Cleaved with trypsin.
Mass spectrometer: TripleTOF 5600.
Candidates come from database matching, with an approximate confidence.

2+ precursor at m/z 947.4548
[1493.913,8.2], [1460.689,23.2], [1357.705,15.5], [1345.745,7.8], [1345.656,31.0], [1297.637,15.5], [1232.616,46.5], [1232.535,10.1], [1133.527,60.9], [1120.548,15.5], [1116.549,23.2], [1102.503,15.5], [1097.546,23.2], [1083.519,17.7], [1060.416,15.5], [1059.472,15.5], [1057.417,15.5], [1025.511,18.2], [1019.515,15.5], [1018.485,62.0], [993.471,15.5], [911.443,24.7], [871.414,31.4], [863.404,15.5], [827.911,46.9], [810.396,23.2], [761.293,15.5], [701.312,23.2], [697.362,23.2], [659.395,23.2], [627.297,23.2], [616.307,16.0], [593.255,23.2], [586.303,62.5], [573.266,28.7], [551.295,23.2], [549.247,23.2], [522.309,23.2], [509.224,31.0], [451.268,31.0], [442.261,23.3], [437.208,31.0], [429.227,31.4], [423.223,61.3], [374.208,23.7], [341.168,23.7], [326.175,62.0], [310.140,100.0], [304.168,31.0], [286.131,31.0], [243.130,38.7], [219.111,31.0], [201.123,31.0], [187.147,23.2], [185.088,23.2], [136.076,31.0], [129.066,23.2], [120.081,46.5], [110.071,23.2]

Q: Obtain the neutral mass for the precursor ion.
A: Mass (neutral) 1892.895 Da, computed as (m/z − 1.00728) × 2.

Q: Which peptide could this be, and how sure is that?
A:
1. [Gln->pyro-Glu]-QQPPDLVDFAVDYFTR, 99%

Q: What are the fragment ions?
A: 120.08 -> imm F | 136.08 -> imm Y | 423.22 -> y3 | 586.30 -> y4 | 701.31 -> y5 | 827.91 -> y14 2+ | 871.41 -> y7 | 1018.49 -> y8 | 1133.53 -> y9 | 1232.62 -> y10 | 1345.66 -> y11 | 1460.69 -> y12

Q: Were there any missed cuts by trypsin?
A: No site was missed.

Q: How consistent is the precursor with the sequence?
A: The theoretical m/z is 947.4545, which gives an error of +0.3 ppm.

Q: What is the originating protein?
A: cAMP-dependent protein kinase type II-alpha regulatory subunit (PRKAR2A, G1U522), residues 24 to 39.